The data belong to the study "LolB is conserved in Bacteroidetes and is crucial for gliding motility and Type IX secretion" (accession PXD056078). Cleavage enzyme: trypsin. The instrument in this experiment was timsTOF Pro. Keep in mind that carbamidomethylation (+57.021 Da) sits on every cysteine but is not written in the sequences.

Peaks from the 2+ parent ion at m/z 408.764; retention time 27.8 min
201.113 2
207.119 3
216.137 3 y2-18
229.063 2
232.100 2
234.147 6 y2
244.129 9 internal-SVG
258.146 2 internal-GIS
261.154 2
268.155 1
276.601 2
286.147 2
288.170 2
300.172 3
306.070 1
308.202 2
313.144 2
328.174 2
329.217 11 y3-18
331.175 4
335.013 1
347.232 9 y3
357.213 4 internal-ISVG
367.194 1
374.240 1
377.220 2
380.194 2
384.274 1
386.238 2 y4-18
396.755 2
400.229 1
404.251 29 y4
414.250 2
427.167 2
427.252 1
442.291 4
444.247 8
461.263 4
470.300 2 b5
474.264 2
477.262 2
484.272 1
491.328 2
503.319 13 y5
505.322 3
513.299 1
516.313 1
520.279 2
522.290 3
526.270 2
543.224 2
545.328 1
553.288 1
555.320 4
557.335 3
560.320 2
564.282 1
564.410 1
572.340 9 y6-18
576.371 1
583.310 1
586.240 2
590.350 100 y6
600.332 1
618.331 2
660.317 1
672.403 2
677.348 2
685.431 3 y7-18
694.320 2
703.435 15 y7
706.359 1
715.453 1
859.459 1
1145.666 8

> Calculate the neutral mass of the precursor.
The calculation (m/z − 1.00728) × 2 returns 815.513 Da.

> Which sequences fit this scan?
{"LISVGISK": "firm, 99%"}

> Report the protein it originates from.
DNA-binding transcriptional regulator, LysR family (SAMN05444388_10954, A0A1M5RXY0), residues 93 to 100; it is shared, with other genes numbering 1.

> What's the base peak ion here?
m/z 590.350 is identified as y6, representing the last 6 residues (SVGISK), charge 1+.